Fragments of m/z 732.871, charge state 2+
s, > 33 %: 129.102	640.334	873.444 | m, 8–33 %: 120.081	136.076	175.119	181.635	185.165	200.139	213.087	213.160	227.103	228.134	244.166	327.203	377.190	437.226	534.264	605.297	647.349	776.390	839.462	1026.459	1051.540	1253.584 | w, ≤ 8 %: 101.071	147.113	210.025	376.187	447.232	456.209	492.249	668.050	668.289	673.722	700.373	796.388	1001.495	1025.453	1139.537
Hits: {"VINLNDNTFTE(cam)K": "65%", "another sequence or form": "35%"}
Ions assigned:
ion	m/z
y1	147.11
y6	796.39
y7 2+	456.21
y8	1025.45
b2	213.16
b3	327.20
y1-H2O	129.10
a2	185.17
immonium F	120.08

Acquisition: The sample derives from Mus musculus. Sample conditions: material: keratinocytes; genotype: Cre-inducible TurboID-MAP3K1 transgenic. The enzyme used for digestion was trypsin. Acquisition: HCD on Orbitrap Eclipse.